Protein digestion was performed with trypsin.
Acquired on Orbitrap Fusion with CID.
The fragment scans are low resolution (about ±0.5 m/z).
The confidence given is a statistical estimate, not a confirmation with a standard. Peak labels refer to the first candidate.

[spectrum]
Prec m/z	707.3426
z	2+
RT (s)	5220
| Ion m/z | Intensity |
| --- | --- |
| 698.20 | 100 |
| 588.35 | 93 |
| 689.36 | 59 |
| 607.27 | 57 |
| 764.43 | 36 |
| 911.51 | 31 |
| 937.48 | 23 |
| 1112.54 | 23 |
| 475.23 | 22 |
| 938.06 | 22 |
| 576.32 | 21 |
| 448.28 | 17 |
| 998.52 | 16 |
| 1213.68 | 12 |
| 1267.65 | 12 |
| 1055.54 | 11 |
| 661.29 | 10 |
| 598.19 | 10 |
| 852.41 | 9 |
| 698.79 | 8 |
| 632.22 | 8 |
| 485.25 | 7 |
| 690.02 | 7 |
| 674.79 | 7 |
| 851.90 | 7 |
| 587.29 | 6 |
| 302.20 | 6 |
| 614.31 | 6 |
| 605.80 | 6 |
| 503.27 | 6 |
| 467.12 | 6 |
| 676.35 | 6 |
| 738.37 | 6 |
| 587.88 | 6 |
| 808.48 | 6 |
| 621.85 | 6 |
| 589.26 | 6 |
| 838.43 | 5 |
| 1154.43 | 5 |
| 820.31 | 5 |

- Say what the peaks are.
  448.28 [y4], 576.32 [y5 +Q], 764.43 [y7 +GM], 911.51 [y8 +F], 998.52 [y9 +S], 1055.54 [y10 +G], 1112.54 [y11 +G], 1213.68 [y12 +T], 607.27 [y12(2+)], 302.20 [b3 +SLT], 503.27 [b6 +GGS], 838.43 [b9 +FGM], 1154.43 [b12 +QGM], 1267.65 [b13 +L], 485.25 [b6-H2O], 632.22 [b7-H2O], 820.31 [b9-H2O], 475.23 [a6], 689.36 [y6-H2O or b8-H2O], 698.20 [precursor-H2O(2+)]

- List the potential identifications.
  - SLTGGSFGMQGMLK, 99%

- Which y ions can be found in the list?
  y4, y5, y7, y8, y9, y10, y11 and y12.

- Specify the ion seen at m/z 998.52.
  m/z 998.52 is assigned as y9, that is, the last 9 residues (SFGMQGMLK), charge 1+.